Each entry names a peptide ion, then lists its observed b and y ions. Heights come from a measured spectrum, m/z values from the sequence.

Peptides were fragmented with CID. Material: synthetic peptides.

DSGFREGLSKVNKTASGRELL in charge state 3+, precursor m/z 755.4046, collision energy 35
245.186 1 y2
260.088 1 b3
282.132 1 b5^2
294.179 1 y5^2
373.214 1 y7^2
374.229 1 y3
375.164 1 b7^2
407.156 1 b4
475.222 1 b9^2
487.785 3 y9^2
530.330 4 y4
539.270 2 b10^2
544.807 7 y10^2
563.257 4 b5
587.351 12 y5
588.804 17 b11^2
645.826 19 b12^2
658.388 9 y12^2
674.383 48 y6
692.300 11 b6
701.904 21 y13^2
709.873 85 b13^2
745.420 45 y7
749.321 1 b7
758.446 1 y14^2
760.397 1 b14^2
786.957 13 y15^2
795.915 16 b15^2
839.431 8 b16^2
846.468 100 y8
851.478 6 y16^2
862.405 14 b8
867.942 2 b17^2
929.529 2 y17^2
945.993 2 b18^2
949.437 13 b9
974.563 22 y9
1010.514 4 b19^2
1031.574 2 y19^2
1067.056 1 b20^2
1077.532 21 b10
1088.606 26 y10
1176.601 13 b11
1187.674 5 y11
1290.644 4 b12
1315.769 1 y12
1402.801 1 y13
1418.739 1 b13
1677.855 1 b16
1734.877 1 b17

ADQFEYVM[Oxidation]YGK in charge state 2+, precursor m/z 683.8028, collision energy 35
187.071 1 b2
204.134 6 y2
307.154 1 y5^2
315.130 19 b3
367.198 34 y3
453.207 1 y7^2
462.198 21 b4
514.233 69 y4
526.742 1 y8^2
591.241 76 b5
613.301 54 y5
648.284 8 y10^2
754.304 23 b6
776.365 100 y6
853.373 29 b7
905.407 88 y7
1000.408 26 b8
1052.476 68 y8
1163.471 19 b9
1180.534 3 y9
1220.493 7 b10
1295.561 1 y10

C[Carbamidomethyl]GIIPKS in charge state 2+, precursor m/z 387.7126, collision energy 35
218.059 6 b2
234.145 3 y2
279.186 1 y5^2
307.697 1 y6^2
331.143 100 b3
331.198 100 y3
335.191 10 b6^2
444.228 49 b4
444.282 49 y4
541.280 6 b5
557.366 9 y5
614.387 2 y6
669.375 2 b6

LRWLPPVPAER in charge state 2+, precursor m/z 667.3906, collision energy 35
270.192 16 b2
286.164 1 y5^2
304.162 2 y2
334.690 2 y6^2
375.199 2 y3
382.234 3 b6^2
383.216 8 y7^2
431.769 2 b7^2
456.272 10 b3
472.251 17 y4
480.295 3 b8^2
569.356 28 b4
571.320 4 y5
580.335 5 b10^2
610.849 12 y10^2
763.461 5 b6
765.425 100 y7
862.530 40 b7
878.509 22 y8
959.583 3 b8
1030.620 4 b9
1064.589 50 y9
1159.662 32 b10
1220.690 1 y10

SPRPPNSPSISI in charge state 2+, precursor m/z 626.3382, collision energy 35
185.092 1 b2
219.134 13 y2
325.174 1 b6^2
332.218 1 y3
341.193 21 b3
417.217 3 b8^2
419.250 1 y4
438.246 1 b4
460.733 5 b9^2
516.303 32 y5
517.275 100 b10^2
534.296 4 y10^2
535.299 2 b5
560.791 99 b11^2
582.822 4 y11^2
603.335 15 y6
649.342 8 b6
717.378 1 y7
736.374 34 b7
814.430 1 y8
833.426 1 b8
911.483 32 y9
920.458 6 b9
1033.542 39 b10
1067.584 1 y10
1120.575 2 b11

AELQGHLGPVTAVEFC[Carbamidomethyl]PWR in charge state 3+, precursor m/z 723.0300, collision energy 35
229.629 2 y3^2
314.171 1 b3
361.198 2 y2
375.201 1 b7^2
383.179 4 y5^2
403.711 1 b8^2
442.230 2 b4
447.700 3 y6^2
452.238 1 b9^2
458.251 49 y3
497.234 7 y7^2
499.251 1 b5
501.772 4 b10^2
532.753 2 y8^2
552.296 11 b11^2
583.277 6 y9^2
587.814 45 b12^2
618.282 50 y4
632.811 2 y10^2
636.310 2 b6
637.349 58 b13^2
681.337 5 y11^2
701.870 100 b14^2
709.848 3 y12^2
749.394 3 b7
765.350 69 y5
766.390 26 y13^2
775.404 47 b15^2
806.416 6 b8
834.919 1 y14^2
855.419 57 b16^2
863.430 3 y15^2
894.393 74 y6
903.468 7 b9
903.946 7 b17^2
927.459 2 y16^2
984.001 11 y17^2
993.461 25 y7
996.985 24 b18^2
1002.537 9 b10
1048.523 1 y18^2
1064.498 8 y8
1103.584 3 b11
1165.546 4 y9
1174.621 8 b12
1273.690 5 b13
1402.733 2 b14
1549.801 1 b15